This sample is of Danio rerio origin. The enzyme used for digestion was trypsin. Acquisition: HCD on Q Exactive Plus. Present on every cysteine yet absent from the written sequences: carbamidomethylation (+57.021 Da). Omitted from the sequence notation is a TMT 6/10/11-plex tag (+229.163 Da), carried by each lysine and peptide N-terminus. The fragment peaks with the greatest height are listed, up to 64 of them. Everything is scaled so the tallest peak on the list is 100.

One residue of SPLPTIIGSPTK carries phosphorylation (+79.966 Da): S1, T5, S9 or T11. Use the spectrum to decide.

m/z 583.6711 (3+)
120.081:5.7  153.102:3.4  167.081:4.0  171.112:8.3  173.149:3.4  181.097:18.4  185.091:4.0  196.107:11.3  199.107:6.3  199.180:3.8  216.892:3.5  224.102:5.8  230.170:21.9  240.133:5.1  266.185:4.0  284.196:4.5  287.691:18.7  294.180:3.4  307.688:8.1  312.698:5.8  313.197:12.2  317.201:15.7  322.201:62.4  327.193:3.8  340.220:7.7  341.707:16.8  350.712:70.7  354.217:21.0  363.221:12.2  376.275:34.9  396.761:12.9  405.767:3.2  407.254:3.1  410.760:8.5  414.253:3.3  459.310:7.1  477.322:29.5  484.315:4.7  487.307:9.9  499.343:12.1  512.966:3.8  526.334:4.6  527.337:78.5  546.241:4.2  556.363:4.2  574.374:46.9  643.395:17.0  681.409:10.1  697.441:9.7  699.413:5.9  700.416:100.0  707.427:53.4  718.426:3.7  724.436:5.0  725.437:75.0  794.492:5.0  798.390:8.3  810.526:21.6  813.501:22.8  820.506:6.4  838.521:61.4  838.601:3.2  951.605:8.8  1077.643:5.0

Answer: S9 (SPLPTIIGS[Phospho]PTK). There is a fit between y3++ at 287.691, y2 at 477.322 and y3 at 574.374 and S9, and none between y3++ at 287.691, y2 at 477.322 and y3 at 574.374 and T11. When tested against b5 at 725.437, b6 at 838.521 and b7 at 951.605, the placement at S9 holds and the placement at T5 does not. The site that agrees with b3 at 527.337, b5 at 725.437 and b6 at 838.521 is S9 and not S1.

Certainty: very strong
Annotated peaks:
171.112  internal IG
181.097  internal PT-H2O
199.107  internal PT
230.170  cleaved tag
284.196  internal IIG
287.691  y3++
317.201  b1
322.201  y4-H3PO4++
350.712  y5-H3PO4++
376.275  y1
407.254  y6-H3PO4++
414.253  b2
459.310  y2-H2O
477.322  y2
499.343  a3
527.337  b3
556.363  y3-H2O
574.374  y3
643.395  y4-H3PO4
697.441  a5
700.416  y5-H3PO4
707.427  b5-H2O
725.437  b5
798.390  y5
810.526  a6
813.501  y6-H3PO4
820.506  b6-H2O
838.521  b6
951.605  b7
1077.643  b9-H3PO4